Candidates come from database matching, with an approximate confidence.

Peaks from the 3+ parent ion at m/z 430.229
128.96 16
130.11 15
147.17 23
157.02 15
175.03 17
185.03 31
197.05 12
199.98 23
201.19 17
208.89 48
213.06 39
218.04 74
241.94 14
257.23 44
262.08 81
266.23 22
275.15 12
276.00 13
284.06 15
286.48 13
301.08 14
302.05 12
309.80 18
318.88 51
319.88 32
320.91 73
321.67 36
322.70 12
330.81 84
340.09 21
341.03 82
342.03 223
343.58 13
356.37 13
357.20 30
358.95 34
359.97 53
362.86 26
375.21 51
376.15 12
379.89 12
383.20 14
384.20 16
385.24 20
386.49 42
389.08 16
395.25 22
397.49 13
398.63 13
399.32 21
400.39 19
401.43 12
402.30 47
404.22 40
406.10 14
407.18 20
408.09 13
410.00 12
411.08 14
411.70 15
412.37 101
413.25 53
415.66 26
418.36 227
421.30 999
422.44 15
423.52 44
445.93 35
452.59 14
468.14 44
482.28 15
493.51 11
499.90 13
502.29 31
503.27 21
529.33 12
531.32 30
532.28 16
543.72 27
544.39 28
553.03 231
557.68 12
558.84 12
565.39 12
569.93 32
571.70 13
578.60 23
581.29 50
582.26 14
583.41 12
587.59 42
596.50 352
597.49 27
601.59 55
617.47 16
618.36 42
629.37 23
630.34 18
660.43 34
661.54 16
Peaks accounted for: y1+ = 147.17 | y3+ = 402.30 | y4+ = 531.32 | y5+ = 660.43 | y5++ = 330.81 | y9++ = 553.03 | y10++ = 596.50 | b2+ = 185.03 | b4+ = 399.32 | b6+ = 629.37 | y5+ M+1 = 661.54
Peptide: PSTLTEEEVRK [99%]
Modified residues: none | Chemical formula: C54H93N15O21 | Theoretical neutral mass: 1287.6670 Da | Explained intensity: 19% | Cleavages seen: 7 of 10 | Taxon: Mus musculus | Precursor neutral mass: 1287.665 Da | Peptide ends: one end was not made by the enzyme

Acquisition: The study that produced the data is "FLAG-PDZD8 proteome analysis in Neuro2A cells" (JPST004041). The sample analysed here came from Mus musculus. The study identifies proteins that associate with PDZD8 in mouse Neuro2A cells. FLAG-PDZD8 complexes were purified from cells stably expressing FLAG-PDZD8 or an empty control vector and analysed by shotgun proteomics; peptides found in the control were subtracted from those in the FLAG-PDZD8 pull-down. Sample conditions: strain: Neuro2A; material: cells; extract: anti-FLAG immunoprecipitate, SDS-PAGE. Protease: trypsin. The experiment used LTQ Orbitrap as its mass spectrometer. Expect fragment mass errors of up to 0.5 m/z.